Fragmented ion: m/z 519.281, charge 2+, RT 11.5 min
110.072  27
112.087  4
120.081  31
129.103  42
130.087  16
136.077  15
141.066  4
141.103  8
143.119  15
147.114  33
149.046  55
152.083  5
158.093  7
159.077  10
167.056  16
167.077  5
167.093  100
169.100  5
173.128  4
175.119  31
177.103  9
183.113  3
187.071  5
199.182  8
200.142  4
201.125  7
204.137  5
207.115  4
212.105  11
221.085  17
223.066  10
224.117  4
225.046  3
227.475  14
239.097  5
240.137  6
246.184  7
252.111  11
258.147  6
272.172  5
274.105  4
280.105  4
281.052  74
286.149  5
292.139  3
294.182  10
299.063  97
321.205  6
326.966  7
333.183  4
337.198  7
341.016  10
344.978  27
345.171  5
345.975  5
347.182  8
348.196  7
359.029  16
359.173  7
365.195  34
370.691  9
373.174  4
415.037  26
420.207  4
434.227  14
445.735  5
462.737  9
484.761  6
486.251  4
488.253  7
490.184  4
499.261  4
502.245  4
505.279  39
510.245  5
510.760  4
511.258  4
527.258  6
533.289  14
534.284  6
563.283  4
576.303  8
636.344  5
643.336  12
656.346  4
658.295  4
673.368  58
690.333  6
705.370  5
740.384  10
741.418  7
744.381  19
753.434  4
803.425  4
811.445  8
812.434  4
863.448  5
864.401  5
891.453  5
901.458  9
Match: IGH[Carbamidomethyl]PAPNFK (90%)
PTMs: carbamidomethylation on H3
Monoisotopic mass: 1036.5454 Da
Bonds covered: 7 of 8
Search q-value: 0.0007
Protein: Peroxiredoxin-1 (PRDX1, Q06830)
Taxon: Homo sapiens
Order not fixed by the main ion series: P6-N7
Fragment annotation:
ion	m/z
y1+	147.114
y2+	294.182
y4+	505.279
y5+	576.303
y6+	673.368
y7++	434.227
y8++	462.737
b3+	365.195
b5+	533.289
b7+	744.381
b8+	891.453
y1-H2O+	129.103
y1-NH3+	130.087
y4-NH3+	488.253
y6-NH3+	656.346
b3-H2O+	347.182
a2+	143.119
a3+	337.198
precursor-NH3++	510.760
PNF internal	359.173
immonium H	110.072
immonium F	120.081
precursor-NH3++ isotope	511.258

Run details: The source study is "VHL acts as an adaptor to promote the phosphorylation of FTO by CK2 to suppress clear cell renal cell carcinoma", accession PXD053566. Taxon: Homo sapiens. Digestion: trypsin. The measurements used Q Exactive HF as the mass spectrometer and HCD for fragmentation.